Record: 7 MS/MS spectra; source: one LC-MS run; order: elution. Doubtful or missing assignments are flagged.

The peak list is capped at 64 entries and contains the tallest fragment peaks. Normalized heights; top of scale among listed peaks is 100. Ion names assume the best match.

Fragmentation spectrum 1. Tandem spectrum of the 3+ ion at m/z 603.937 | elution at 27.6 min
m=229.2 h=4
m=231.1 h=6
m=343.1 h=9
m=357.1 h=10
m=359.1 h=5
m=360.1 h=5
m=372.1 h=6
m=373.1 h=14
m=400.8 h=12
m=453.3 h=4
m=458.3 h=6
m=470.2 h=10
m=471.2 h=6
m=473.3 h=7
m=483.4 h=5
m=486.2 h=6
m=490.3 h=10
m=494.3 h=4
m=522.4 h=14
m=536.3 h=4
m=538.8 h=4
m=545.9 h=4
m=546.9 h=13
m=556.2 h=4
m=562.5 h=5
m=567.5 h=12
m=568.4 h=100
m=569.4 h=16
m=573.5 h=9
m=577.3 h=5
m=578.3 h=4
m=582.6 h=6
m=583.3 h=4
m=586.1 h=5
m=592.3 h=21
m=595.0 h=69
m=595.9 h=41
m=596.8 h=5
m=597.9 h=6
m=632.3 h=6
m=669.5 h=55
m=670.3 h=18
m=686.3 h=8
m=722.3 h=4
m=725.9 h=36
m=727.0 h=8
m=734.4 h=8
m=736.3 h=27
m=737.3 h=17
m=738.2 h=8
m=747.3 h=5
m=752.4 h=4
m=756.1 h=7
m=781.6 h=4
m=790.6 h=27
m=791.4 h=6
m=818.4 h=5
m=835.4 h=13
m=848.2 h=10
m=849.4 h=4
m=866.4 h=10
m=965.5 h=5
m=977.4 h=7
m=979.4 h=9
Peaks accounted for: y3 at 343.1, y5 at 573.5, y7^2 at 400.8, y10^2 at 522.4, y12^2 at 669.5, y13^2 at 725.9, y14^2 at 790.6, y15^2 at 848.2, b2 at 231.1, b4 at 473.3, b13^2 at 734.4, b15^2 at 818.4, y2-NH3 at 229.2, y5-NH3 at 556.2, a5 at 592.3
Likeliest peptide: N(deam)DEIM(ox)FGADVKDDPAR
Reliability: high, 95%
Chemical formula: C75H116N20O30S | Calculated mass: 1808.7887 Da | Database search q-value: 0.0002

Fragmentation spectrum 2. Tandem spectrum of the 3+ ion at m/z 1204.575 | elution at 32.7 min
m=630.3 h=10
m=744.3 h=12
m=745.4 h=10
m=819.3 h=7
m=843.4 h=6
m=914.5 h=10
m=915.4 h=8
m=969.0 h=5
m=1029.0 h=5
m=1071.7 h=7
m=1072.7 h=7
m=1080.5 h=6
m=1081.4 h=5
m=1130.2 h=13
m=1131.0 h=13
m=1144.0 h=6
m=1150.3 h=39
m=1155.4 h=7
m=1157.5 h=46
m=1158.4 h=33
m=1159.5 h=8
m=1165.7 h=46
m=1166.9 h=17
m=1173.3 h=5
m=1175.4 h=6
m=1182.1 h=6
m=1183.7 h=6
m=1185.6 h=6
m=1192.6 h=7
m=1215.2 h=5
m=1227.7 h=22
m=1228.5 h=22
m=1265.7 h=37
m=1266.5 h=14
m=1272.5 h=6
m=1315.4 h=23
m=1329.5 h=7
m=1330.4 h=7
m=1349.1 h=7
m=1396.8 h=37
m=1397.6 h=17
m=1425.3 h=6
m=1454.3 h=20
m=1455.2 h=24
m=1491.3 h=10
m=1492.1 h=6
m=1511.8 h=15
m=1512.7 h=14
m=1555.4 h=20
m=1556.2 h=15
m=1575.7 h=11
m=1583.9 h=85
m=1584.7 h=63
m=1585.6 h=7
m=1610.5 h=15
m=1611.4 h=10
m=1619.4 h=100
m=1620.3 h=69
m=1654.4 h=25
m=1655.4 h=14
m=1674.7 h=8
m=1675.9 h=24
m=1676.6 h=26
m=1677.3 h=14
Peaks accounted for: y5 at 630.3, y6 at 744.3, y7 at 843.4, y8 at 914.5, y11 at 1157.5, y12 at 1272.5, y13 at 1329.5, y16 at 1674.7, y19^2 at 1029.0, y21^2 at 1130.2, y22^2 at 1165.7, y23^2 at 1215.2, y24^2 at 1265.7, y25^2 at 1315.4, y26^2 at 1396.8, y27^2 at 1454.3, y28^2 at 1511.8, y29^2 at 1555.4, y30^2 at 1583.9, y31^2 at 1619.4, y32^2 at 1675.9, y33^3 at 1150.3, b8 at 819.3, b18^2 at 969.0, b23^2 at 1227.7, b26^2 at 1349.1, b29^2 at 1491.3, b32^2 at 1654.4, b28-H2O^2 at 1425.3, y11 iso1 at 1158.4, y13 iso1 at 1330.4
Likeliest peptide: YPIAGSDDYVTVATTRPETMLGDSGVAVNPNDER isolated at M+1
Reliability: very high, 99%
Chemical formula: C153H240N42O57S | Calculated mass: 3609.6893 Da | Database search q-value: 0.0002

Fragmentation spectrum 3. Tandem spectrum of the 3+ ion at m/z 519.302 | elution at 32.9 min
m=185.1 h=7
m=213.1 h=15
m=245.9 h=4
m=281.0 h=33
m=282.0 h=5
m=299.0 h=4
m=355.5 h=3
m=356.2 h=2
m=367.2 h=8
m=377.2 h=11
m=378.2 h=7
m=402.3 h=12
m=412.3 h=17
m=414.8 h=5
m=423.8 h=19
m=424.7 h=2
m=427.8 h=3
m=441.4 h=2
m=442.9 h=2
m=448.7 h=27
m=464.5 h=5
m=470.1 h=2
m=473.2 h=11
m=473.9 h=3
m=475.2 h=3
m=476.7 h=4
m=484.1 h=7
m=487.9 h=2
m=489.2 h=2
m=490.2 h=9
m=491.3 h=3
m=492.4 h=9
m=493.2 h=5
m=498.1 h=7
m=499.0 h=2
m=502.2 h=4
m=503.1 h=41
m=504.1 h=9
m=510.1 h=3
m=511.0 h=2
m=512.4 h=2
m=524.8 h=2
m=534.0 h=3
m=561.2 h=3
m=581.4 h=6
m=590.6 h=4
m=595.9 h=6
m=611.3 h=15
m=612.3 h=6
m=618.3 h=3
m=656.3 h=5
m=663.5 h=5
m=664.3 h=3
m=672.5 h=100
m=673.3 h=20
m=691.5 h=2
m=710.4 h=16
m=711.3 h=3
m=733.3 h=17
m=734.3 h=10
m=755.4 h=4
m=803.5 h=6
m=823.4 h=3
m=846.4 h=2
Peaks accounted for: y3 at 377.2, y4 at 490.2, y5 at 561.2, y5^2 at 281.0, y6 at 618.3, y7 at 733.3, y7^2 at 367.2, y8 at 846.4, y8^2 at 423.8, y13^2 at 672.5, b2 at 213.1, b6 at 611.3, b7 at 710.4, b8 at 823.4, b8^2 at 412.3, a2 at 185.1, y4-NH3 or y9^2 at 473.2, y4 iso1 at 491.3, b6 iso1 at 612.3, b7 iso1 at 711.3, y7 iso1 at 734.3
Likeliest peptide: VIPTTVVIN(deam)GALMAR
Reliability: very high, 99%
Chemical formula: C69H122N18O20S | Calculated mass: 1554.8803 Da | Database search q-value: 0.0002

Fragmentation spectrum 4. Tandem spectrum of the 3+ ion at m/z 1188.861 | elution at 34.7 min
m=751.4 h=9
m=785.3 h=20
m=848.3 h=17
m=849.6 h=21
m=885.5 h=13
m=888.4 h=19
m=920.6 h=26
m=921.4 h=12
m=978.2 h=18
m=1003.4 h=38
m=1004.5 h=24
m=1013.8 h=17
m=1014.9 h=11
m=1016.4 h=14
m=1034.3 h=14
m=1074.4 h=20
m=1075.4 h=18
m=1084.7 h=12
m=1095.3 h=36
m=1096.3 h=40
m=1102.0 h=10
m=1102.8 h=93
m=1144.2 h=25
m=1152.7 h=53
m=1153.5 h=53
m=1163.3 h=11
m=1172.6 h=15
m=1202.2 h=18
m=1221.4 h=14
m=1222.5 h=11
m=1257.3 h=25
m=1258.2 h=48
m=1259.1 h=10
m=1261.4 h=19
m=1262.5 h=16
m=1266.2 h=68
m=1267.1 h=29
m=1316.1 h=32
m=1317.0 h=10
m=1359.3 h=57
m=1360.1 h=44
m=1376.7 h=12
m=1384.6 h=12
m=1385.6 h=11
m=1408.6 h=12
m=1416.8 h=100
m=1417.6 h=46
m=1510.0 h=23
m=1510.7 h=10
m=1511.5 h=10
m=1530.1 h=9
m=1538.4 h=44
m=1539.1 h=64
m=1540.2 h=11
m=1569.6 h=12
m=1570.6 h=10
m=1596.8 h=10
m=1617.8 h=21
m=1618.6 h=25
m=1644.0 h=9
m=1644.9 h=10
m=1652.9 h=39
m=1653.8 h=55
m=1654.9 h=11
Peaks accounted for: y7 at 751.4, y8 at 888.4, y9 at 1003.4, y10 at 1074.4, y11 at 1221.4, y12 at 1384.6, y14 at 1569.6, y14^2 at 785.3, y15^2 at 849.6, y17^2 at 920.6, y18^2 at 978.2, y19^2 at 1013.8, y20^2 at 1095.3, y21^2 at 1152.7, y22^2 at 1202.2, y23^2 at 1266.2, y25^2 at 1359.3, y26^2 at 1416.8, y27^2 at 1510.0, y28^2 at 1538.4, y31^2 at 1652.9, b8 at 848.3, b10 at 1034.3, b12 at 1261.4, b13 at 1376.7, b22^2 at 1172.6, b30^2 at 1617.8, b10-H2O at 1016.4, y9 iso1 at 1004.5, y10 iso1 at 1075.4, y11 iso1 at 1222.5, b12 iso1 at 1262.5, y12 iso1 at 1385.6, y14 iso1 at 1570.6
Likeliest peptide: FIGGDGWDSVQVDYADAAQGQYFAN(deam)HYAADSPK
Reliability: high, 95%
Chemical formula: C160H218N40O54 | Calculated mass: 3563.5542 Da | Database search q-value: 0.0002

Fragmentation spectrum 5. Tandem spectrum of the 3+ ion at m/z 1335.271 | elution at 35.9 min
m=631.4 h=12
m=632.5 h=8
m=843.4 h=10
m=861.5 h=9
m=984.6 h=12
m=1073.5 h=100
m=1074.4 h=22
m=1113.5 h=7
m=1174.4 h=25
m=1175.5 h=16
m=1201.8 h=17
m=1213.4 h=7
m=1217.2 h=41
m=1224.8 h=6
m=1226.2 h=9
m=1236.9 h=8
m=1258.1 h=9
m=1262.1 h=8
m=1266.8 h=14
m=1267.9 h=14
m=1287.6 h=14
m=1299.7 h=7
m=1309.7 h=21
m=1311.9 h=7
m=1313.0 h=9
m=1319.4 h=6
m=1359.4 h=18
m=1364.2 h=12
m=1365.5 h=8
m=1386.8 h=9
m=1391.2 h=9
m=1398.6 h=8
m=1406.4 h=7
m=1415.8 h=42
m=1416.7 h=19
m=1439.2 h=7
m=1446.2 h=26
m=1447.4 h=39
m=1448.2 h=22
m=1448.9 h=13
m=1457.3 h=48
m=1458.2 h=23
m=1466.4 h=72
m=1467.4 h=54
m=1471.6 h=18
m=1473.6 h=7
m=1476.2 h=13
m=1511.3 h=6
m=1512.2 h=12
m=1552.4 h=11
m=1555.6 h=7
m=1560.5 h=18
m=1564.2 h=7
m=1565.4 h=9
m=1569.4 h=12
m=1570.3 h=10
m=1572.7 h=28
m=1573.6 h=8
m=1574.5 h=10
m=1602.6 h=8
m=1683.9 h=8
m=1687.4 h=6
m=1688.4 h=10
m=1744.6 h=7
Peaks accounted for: y8 at 861.5, y10 at 1073.5, y12 at 1287.6, y13 at 1386.8, y27^2 at 1446.2, y29^2 at 1560.5, b10 at 1113.5, b14 at 1471.6, b15 at 1572.7, b24^2 at 1309.7, b25^2 at 1359.4, b26^2 at 1415.8, b27^2 at 1466.4, y8-H2O at 843.4, y23-H2O^2 at 1258.1, b15-NH3 at 1555.6, b27-H2O^2 at 1457.3, y10 iso1 at 1074.4, b15 iso1 at 1573.6
Likeliest peptide: HC(cam)GNIFGVVEDSGVTPVC(cam)C(cam)GDPMEVLTPN(deam)TVDAAQEK
Reliability: moderate, 80%
Other possibilities: other (very low, 20%)

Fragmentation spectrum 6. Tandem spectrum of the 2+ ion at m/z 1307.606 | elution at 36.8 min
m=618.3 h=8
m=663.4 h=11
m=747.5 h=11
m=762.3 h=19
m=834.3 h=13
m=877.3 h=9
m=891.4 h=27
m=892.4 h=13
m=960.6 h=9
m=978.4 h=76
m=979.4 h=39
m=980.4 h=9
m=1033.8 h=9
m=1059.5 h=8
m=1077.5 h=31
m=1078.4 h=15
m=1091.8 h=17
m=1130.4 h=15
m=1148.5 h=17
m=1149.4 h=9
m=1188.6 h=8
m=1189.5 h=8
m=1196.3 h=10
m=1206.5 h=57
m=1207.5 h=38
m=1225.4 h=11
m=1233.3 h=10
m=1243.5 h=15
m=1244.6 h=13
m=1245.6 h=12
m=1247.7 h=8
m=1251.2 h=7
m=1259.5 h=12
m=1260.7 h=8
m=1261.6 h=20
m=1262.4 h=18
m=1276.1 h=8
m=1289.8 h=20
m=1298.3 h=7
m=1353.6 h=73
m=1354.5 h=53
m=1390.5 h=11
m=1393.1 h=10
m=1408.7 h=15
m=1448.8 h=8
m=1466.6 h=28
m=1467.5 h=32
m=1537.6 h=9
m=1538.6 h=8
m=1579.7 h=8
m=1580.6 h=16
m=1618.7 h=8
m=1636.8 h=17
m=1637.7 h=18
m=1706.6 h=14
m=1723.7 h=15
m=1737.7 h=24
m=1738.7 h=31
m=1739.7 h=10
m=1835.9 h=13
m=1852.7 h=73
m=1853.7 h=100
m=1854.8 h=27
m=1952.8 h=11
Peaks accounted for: y5 at 618.3, y7 at 834.3, y8 at 891.4, y9 at 978.4, y10 at 1077.5, y11 at 1206.5, y12 at 1353.6, y13 at 1466.6, y14 at 1579.7, y17 at 1852.7, y20^2 at 1091.8, b7 at 762.3, b8 at 877.3, b11 at 1148.5, b12 at 1261.6, b13 at 1408.7, b14 at 1537.6, b15 at 1636.8, b16 at 1723.7, y10-H2O at 1059.5, y11-H2O at 1188.6, y13-H2O at 1448.8, b11-H2O at 1130.4, b12-H2O at 1243.5, b13-H2O at 1390.5, b15-H2O at 1618.7, b16-NH3 at 1706.6, y11-NH3 or y22-H2O^2 at 1189.5, y8 iso1 at 892.4, y9 iso1 at 979.4, y10 iso1 at 1078.4, b11 iso1 at 1149.4, y11 iso1 at 1207.5, b12 iso1 at 1262.4, y12 iso1 at 1354.5, y13 iso1 at 1467.5, b14 iso1 at 1538.6, b15 iso1 at 1637.7, y17 iso1 at 1853.7
Likeliest peptide: AFVDDDVN(deam)GTLLFEVSGSEDNIEK
Reliability: very high, 98%
Chemical formula: C113H172N26O45 | Calculated mass: 2613.1970 Da | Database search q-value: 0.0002

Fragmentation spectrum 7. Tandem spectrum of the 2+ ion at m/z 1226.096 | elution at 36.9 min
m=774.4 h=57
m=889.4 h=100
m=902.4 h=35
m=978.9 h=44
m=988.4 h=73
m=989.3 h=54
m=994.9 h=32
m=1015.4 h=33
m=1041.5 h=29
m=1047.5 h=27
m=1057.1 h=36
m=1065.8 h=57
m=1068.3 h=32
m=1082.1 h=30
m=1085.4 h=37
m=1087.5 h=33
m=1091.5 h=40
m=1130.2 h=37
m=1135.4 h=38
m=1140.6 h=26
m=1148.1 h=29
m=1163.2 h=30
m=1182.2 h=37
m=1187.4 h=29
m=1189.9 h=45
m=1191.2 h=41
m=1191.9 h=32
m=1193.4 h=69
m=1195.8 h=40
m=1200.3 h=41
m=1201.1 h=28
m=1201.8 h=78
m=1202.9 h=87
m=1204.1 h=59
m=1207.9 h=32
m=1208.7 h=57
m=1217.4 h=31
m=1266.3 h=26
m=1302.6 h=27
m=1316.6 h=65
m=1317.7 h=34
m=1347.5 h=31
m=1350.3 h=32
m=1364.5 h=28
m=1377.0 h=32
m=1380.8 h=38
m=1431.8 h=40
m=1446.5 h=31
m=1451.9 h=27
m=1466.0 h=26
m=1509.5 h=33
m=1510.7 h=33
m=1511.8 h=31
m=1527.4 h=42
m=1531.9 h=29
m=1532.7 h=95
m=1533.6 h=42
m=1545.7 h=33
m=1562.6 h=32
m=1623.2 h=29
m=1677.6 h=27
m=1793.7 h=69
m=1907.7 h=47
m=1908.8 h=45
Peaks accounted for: y7 at 774.4, y8 at 889.4, y9 at 988.4, y10 at 1087.5, y11 at 1201.8, y12 at 1316.6, y13 at 1431.8, y14 at 1532.7, y16 at 1793.7, y17 at 1907.7, y20^2 at 1148.1, b10 at 1135.4, b12 at 1364.5, b14 at 1562.6, b15 at 1677.6, parent-H2O^2 at 1217.4, y9 iso1 at 989.3, y12 iso1 at 1317.7, y14 iso1 at 1533.6, y17 iso1 at 1908.8
Likeliest peptide: GVNC(cam)INNFTDN(deam)NVVDNLSTVLK
Reliability: low, 55%
Other possibilities: GVNC(cam)INNFTDNN(deam)VVDNLSTVLK (low, 45%)
Localization is not certain.

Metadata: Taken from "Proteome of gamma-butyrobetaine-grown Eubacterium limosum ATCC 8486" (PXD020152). Organism of origin: Eubacterium limosum. Experimental condition: strain: ATCC 8486; genome: CP019962.1; material: cells; treatment: gamma-butyrobetaine as growth substrate; dose: 50 mM; medium: defined anaerobic low salt medium. Proteins were proteolysed with trypsin. The measurements were made on Orbitrap Fusion. Fragment m/z values are accurate only to about 0.5.